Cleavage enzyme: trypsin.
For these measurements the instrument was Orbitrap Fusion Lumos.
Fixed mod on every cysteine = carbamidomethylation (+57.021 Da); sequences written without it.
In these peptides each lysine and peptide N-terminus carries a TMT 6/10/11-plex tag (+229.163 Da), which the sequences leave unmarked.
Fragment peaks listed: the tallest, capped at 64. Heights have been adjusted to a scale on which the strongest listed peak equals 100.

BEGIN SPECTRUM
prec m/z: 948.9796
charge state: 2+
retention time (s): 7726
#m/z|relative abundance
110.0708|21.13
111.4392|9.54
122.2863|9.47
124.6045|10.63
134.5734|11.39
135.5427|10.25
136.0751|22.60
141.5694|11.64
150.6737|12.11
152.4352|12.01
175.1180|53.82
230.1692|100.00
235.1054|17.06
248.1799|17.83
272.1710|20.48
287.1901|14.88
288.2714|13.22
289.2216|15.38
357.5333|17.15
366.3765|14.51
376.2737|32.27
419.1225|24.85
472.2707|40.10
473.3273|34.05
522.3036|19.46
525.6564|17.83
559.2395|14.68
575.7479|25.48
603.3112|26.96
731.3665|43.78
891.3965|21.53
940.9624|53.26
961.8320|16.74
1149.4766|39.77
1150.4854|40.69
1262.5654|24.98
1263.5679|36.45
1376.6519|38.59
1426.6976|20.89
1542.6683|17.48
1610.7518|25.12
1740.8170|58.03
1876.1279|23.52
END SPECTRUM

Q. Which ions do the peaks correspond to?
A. {"y1": 175.1180, "y4": 522.3036, "y13": 1610.7518, "b1": 287.1901, "b3": 472.2707, "b4": 603.3112, "b5": 731.3665, "b6": 891.3965, "b8": 1149.4766, "b9": 1262.5654, "internal CEE": 419.1225, "Y immonium": 136.0751, "whole tag": 230.1692, "b8 isotope": 1150.4854, "b9 isotope": 1263.5679}

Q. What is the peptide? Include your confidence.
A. GGQMQCEELIAYLR
Posterior probability: 0.99

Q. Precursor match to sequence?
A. Using the theoretical m/z of 948.9791, one obtains an error of +0.5 ppm.

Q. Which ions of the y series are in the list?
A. y1, y4 and y13.